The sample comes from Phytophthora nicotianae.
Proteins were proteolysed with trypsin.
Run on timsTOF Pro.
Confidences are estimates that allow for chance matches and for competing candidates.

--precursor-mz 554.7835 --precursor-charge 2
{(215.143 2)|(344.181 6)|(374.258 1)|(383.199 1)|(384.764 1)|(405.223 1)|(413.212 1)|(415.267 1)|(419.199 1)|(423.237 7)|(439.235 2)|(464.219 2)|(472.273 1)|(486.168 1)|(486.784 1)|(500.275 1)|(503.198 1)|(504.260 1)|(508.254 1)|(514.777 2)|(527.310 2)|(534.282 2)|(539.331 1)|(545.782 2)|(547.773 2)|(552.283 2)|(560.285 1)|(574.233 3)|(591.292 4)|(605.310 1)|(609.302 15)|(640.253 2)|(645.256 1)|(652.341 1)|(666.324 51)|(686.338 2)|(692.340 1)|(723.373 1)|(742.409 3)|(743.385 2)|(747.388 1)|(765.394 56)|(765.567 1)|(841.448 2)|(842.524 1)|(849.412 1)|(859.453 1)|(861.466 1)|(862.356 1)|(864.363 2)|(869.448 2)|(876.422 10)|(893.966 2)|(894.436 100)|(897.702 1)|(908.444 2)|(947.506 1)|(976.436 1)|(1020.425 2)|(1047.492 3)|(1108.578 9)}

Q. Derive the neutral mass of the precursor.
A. 1107.552 Da, the result of (m/z minus 1.00728) times 2.

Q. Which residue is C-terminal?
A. Arginine (R).

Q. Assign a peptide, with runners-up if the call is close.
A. TIEVGGETFR (prob. 0.99)

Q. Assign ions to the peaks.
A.
| m/z | ion |
|---|---|
| 215.143 | b2 |
| 344.181 | b3 |
| 383.199 | y7(2+) |
| 405.223 | y3-18 |
| 423.237 | y3 |
| 500.275 | b5 |
| 504.260 | y9(2+) |
| 545.782 | p-18(2+) |
| 552.283 | y4 |
| 591.292 | y5-18 |
| 609.302 | y5 |
| 666.324 | y6 |
| 686.338 | b7 |
| 747.388 | y7-18 |
| 765.394 | y7 |
| 876.422 | y8-18 |
| 894.436 | y8 |

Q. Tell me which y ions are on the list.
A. y3, y4, y5, y6, y7, y8 and y9.

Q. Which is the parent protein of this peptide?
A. Aconitate hydratase (L917_18896, W2K655), residues 623 to 632; it is shared, with other genes numbering 1.